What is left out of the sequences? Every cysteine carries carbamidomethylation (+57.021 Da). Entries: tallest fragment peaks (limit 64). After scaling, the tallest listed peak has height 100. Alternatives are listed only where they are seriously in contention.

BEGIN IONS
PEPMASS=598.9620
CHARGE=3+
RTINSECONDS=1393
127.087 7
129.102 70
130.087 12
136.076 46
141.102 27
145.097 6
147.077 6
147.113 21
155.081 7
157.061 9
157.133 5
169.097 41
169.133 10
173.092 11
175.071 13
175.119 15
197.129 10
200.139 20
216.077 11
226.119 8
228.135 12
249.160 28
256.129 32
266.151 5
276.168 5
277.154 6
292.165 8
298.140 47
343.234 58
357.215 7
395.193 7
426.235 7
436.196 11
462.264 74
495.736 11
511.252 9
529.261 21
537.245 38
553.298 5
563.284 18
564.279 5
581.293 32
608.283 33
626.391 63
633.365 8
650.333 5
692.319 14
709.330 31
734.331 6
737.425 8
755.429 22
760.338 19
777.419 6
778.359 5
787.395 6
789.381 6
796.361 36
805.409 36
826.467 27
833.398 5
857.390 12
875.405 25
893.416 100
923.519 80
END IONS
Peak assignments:
  175.12 y1
  276.17 y2
  436.20 y3
  537.25 y4
  608.28 y5
  709.33 y6
  796.36 y7
  893.42 y8
  495.74 y9^2
  277.15 b2
  633.37 b5
  805.41 b7
  875.41 y8-H2O
  787.40 b7-H2O
  249.16 a2
  777.42 a7
  357.22 int. KLD
  136.08 imm. Y
Candidate peptides:
#1 LYKLDDGPPSTATCTR (confidence 0.99)
PTMs: only the fixed ones; Elemental formula: C76H123N21O27S; Calculated mass: 1793.8618 Da; Share of listed intensity explained: 33%; Cleavages seen: 11 of 15; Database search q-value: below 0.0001; Protein match: Pyruvate dehydrogenase E1 component subunit alpha (A0A068Y8I5); Protein positions: 36-51; Protein's organism: Echinococcus multilocularis; Measured neutral mass: 1793.864 Da; Residues the ladder does not order: L1-Y2, K3-D5, D6-G7

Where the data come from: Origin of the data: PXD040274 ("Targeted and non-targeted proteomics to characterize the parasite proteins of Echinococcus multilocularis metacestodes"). Source organism: Echinococcus multilocularis. Sample conditions: material: metacestode vesicle tissue; method: nanoLC C18, Q Exactive, data-dependent label-free. The proteins underwent trypsin digestion. Fragmentation | HCD.